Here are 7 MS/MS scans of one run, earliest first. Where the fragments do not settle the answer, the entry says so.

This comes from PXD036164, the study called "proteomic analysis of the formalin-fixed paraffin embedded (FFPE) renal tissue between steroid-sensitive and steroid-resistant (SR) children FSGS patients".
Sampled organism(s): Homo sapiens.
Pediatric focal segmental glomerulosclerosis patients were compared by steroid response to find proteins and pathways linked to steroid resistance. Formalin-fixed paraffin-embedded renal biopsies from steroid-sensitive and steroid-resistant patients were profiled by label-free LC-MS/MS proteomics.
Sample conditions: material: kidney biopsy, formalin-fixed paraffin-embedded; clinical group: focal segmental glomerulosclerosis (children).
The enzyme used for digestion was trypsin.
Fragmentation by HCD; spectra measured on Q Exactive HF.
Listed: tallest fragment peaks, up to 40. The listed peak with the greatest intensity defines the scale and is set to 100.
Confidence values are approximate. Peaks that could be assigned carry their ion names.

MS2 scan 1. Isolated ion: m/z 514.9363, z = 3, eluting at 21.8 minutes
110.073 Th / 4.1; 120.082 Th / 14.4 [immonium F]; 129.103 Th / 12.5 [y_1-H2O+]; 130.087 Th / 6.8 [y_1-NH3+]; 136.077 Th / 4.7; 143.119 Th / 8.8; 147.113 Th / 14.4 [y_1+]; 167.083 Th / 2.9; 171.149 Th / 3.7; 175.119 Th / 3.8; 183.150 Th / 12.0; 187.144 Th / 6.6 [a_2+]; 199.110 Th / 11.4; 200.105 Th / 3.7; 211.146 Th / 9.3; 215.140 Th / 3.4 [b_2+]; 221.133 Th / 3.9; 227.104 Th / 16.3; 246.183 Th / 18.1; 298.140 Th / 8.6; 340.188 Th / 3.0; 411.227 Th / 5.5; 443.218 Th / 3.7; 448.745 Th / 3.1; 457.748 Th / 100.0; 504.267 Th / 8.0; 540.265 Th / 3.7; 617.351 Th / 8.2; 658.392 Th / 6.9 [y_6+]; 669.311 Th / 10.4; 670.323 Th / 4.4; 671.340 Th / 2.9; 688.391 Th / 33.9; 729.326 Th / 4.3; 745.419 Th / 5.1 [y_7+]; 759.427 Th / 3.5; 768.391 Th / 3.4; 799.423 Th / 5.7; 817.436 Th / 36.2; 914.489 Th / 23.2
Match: LTFDSSFSPNTGK(+14.02)K (35%)

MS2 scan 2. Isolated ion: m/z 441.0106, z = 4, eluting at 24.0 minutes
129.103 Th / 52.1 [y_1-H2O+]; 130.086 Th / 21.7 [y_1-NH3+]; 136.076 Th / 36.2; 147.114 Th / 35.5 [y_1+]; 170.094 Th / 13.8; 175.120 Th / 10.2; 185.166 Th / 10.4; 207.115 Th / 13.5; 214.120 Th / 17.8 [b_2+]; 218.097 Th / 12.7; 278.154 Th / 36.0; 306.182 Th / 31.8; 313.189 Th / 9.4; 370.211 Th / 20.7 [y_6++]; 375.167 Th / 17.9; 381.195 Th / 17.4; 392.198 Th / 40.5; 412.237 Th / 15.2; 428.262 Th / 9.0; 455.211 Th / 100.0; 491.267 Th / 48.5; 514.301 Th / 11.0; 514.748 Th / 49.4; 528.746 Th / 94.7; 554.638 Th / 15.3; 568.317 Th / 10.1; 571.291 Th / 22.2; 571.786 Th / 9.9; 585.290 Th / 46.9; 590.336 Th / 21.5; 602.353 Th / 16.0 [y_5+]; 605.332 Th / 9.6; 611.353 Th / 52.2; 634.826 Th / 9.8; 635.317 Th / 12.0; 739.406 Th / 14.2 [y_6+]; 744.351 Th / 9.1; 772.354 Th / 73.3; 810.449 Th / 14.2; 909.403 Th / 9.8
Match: VNRPSLLEIHE(+14.02)QLAK (35%)

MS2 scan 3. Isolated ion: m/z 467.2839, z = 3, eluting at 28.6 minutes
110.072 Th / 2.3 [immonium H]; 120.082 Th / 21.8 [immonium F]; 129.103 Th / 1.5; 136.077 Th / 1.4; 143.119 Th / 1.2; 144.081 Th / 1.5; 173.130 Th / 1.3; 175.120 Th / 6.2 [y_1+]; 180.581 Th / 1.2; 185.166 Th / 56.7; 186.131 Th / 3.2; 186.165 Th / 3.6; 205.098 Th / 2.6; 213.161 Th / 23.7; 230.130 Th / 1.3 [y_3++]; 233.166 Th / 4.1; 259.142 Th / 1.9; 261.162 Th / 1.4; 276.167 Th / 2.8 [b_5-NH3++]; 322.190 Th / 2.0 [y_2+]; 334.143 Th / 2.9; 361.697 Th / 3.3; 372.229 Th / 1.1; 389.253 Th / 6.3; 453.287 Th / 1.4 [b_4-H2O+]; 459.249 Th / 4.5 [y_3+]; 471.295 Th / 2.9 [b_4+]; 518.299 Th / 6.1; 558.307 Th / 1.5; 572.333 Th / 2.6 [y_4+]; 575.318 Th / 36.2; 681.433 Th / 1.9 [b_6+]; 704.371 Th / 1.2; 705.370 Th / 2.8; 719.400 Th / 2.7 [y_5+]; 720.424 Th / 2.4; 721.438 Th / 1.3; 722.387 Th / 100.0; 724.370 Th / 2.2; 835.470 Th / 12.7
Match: K(+14.02)QVTPLFIHFR (70%)

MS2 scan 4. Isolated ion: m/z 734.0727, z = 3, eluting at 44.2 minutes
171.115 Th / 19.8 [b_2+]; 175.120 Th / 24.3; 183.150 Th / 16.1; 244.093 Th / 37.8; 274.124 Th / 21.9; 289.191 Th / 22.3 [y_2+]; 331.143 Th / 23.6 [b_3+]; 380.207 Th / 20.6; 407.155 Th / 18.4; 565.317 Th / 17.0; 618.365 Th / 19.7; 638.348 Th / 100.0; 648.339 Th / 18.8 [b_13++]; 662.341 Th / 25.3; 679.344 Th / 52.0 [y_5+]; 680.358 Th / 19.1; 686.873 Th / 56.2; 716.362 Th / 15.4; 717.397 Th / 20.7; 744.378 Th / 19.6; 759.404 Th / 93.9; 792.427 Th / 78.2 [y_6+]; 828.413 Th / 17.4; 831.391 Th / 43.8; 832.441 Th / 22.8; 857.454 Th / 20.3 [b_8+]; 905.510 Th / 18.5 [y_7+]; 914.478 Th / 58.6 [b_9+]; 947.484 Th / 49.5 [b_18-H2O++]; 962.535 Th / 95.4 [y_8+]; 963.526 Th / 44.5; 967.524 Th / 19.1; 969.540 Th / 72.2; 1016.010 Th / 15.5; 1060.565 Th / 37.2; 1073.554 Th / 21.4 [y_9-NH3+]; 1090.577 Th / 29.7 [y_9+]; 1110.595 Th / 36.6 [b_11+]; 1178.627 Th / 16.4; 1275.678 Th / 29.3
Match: AVC(+57.02)VLK(+14.02)GDGPVQGIINFEQK(+14.02) (55%); alternatively AVC(+57.02)VLK(+14.02)GDGPVQGIINFE(+14.02)QK (15%); alternatively AVC(+57.02)VLKGD(+14.02)GPVQGIINFEQK(+14.02) (15%)
Same sequence; the site is what is uncertain.
Protein match: Superoxide dismutase [Cu-Zn] (SOD1, P00441)

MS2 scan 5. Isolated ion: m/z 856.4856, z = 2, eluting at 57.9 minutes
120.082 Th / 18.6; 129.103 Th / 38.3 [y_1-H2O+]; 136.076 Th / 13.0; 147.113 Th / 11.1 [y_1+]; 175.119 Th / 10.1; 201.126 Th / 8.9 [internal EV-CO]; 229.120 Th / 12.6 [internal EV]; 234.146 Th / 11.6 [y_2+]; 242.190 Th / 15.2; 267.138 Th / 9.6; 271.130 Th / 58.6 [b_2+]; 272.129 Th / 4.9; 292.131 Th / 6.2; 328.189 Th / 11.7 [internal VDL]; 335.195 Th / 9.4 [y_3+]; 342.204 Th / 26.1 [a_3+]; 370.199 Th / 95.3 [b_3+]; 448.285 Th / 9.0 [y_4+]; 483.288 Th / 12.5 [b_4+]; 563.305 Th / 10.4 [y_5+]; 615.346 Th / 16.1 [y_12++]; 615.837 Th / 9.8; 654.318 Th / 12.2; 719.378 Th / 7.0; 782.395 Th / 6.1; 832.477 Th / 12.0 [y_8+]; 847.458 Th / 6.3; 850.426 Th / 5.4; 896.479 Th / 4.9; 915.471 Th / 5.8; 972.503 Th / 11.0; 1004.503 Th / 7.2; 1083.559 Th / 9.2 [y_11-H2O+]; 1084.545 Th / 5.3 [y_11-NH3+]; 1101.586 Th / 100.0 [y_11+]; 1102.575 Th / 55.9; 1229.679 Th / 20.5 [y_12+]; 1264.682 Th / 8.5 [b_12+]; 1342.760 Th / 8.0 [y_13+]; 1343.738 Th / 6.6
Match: (+27.99)-IEVIKPGDLGVDLTSK (90%)
Mass error: +9.5 ppm; Protein match: Electron transfer flavoprotein subunit beta (ETFB, P38117)

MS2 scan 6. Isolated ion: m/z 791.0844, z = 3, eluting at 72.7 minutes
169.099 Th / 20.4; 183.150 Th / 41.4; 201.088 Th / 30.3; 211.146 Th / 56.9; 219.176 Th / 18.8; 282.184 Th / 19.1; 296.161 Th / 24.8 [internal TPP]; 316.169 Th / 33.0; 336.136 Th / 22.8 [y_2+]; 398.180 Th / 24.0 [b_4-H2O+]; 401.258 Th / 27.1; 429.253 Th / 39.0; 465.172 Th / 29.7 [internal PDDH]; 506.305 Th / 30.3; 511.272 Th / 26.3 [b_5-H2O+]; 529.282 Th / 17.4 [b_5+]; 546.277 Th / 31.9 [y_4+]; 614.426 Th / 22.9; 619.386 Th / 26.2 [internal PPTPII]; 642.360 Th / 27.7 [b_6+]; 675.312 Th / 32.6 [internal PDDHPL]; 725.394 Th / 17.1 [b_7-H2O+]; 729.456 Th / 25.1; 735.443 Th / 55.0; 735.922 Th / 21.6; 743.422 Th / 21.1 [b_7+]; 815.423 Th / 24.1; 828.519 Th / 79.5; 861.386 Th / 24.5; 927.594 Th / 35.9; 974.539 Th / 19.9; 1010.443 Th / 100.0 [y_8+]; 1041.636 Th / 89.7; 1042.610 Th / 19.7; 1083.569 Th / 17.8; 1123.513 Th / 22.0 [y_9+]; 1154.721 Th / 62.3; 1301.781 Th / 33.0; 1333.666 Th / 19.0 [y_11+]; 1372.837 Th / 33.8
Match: AGWTIITPPTPIIPDDHPLWM (90%)
Mass error: +9.8 ppm; Protein match: Glycine amidinotransferase, mitochondrial (GATM, P50440)

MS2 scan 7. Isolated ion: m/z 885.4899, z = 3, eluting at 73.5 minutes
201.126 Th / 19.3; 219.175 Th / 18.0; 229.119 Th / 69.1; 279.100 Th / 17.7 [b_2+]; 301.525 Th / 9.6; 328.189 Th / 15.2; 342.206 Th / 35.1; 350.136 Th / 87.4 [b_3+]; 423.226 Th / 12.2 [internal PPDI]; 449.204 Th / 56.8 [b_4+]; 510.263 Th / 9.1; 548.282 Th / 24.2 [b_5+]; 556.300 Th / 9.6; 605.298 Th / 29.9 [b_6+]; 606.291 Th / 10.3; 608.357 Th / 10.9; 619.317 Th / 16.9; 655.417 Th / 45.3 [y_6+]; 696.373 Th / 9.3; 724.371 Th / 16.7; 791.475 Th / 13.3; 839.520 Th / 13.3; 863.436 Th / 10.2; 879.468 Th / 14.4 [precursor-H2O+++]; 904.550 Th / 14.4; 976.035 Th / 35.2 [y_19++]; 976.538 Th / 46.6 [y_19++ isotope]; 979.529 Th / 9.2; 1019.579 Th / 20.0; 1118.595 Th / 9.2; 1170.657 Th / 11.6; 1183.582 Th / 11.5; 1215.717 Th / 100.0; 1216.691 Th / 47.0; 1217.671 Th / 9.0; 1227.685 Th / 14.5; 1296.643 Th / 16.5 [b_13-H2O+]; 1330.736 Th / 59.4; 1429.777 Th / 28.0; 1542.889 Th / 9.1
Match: (+27.99)-SYAVVGVPPDIMGIGPAYAIPVALQK (40%)